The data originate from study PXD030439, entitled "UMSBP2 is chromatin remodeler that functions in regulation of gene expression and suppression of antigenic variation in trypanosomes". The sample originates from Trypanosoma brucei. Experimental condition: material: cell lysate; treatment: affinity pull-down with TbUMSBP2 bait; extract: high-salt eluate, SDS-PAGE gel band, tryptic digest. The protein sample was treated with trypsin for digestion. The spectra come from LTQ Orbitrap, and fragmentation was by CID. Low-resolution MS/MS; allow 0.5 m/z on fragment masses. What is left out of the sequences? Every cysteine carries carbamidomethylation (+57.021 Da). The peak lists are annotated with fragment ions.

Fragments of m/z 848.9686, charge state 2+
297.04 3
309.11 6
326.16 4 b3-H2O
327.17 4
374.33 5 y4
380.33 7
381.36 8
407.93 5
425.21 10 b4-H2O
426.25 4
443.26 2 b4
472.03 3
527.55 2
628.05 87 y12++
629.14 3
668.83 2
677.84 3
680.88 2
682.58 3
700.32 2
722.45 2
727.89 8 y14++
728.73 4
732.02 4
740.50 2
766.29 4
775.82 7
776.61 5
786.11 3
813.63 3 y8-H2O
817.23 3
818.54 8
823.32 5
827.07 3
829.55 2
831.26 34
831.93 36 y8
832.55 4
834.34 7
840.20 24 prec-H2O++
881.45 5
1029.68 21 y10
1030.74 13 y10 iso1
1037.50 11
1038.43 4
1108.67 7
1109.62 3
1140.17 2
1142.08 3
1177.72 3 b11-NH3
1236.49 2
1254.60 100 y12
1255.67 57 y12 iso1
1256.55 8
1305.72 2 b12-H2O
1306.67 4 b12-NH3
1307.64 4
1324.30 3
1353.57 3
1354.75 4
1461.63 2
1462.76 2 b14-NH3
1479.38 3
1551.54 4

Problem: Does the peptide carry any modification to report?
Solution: Negative.

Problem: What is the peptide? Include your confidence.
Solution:
- QNTVPQPTSKLEGVAK: confident, 99%

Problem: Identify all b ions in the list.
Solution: b4.

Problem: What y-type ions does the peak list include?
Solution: y4, y8, y10, y12 and y14.

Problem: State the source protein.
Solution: Transketolase (Tb08.11J15.550, Q57YL8), residues 520 to 535.